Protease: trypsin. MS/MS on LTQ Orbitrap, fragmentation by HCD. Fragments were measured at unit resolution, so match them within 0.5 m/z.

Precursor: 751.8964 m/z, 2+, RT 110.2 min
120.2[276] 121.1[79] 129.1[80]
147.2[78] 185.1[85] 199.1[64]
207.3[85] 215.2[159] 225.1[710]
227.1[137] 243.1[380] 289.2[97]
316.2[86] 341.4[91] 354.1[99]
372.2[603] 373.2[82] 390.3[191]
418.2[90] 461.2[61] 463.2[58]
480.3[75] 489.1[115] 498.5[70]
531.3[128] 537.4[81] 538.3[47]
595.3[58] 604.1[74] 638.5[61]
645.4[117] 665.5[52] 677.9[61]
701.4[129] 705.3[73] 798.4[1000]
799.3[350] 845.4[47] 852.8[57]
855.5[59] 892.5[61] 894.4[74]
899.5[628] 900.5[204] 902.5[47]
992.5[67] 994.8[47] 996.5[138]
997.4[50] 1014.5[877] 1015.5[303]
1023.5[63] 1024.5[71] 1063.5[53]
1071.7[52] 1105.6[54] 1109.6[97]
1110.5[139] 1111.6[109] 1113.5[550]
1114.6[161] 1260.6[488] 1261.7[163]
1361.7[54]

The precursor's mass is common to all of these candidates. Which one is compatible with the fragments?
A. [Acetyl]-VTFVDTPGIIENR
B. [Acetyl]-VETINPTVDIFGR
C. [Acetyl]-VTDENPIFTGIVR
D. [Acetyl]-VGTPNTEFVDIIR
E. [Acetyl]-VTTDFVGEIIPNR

A, namely [Acetyl]-VTFVDTPGIIENR. Matched b and y ion counts: 15 for A, 3 for B, 4 for C, 3 for D and 6 for E.

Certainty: 85%
Ions assigned: 120.2 immonium F, 215.2 a2, 225.1 b2-H2O, 243.1 b2, 289.2 y2, 372.2 b3-H2O, 373.2 b3-H2O iso1, 390.3 b3, 418.2 y3, 461.2 a4, 489.1 b4, 531.3 y4, 701.4 y6, 705.3 b6, 798.4 y7, 799.3 y7 iso1, 899.5 y8, 900.5 y8 iso1, 996.5 y9-H2O, 997.4 y9-H2O iso1, 1014.5 y9, 1015.5 y9 iso1, 1113.5 y10, 1114.6 y10 iso1, 1260.6 y11, 1261.7 y11 iso1, 1361.7 y12